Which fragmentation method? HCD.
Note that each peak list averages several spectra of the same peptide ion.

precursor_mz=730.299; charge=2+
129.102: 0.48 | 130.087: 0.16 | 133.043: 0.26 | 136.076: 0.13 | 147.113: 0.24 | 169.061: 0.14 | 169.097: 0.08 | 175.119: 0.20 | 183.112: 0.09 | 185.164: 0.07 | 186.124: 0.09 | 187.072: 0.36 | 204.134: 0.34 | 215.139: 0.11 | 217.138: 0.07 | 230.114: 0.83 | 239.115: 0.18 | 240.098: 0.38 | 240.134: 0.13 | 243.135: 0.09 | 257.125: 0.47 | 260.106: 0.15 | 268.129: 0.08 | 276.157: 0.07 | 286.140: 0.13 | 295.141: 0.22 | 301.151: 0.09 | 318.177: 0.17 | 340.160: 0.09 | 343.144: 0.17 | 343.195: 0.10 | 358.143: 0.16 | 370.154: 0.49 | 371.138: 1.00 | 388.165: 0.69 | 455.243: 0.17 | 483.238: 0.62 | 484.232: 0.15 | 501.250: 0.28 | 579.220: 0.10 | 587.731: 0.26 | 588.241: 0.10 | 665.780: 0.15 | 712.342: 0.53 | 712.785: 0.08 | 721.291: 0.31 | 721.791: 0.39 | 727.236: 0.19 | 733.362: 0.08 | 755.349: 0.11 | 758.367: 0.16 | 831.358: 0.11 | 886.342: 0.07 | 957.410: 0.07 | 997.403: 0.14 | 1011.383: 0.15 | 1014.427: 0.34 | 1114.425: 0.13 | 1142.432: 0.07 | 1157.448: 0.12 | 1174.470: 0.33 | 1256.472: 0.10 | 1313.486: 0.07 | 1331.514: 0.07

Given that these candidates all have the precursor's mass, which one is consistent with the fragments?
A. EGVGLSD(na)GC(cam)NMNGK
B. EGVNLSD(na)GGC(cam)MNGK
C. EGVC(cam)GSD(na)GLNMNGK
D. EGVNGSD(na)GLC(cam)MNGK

Answer: C
The number of matched b and y ions is 12 for A, 12 for B, 16 for C and 12 for D.

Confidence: confident, 99%
Fragment ions:
129.10 → y1-H2O
721.79 → precursor-NH3(2+)
187.07 → b2
1014.43 → y10
204.13 → y2
1174.47 → y11
721.29 → precursor-H2O(2+)
587.73 → y11(2+)
133.04 → C(cam) immonium
147.11 → y1
727.24 → b7
318.18 → y3
130.09 → y1-NH3
665.78 → y13(2+)
1011.38 → b10
169.06 → b2-H2O
997.40 → y10-NH3
1114.43 → a11
286.14 → b3
1157.45 → y11-NH3
1256.47 → b12
588.24 → y11(2+) isotope
579.22 → y11-NH3(2+)
186.12 → y2-H2O
301.15 → y3-NH3
268.13 → b3-H2O
733.36 → y7
957.41 → y9
1313.49 → b13
1142.43 → b11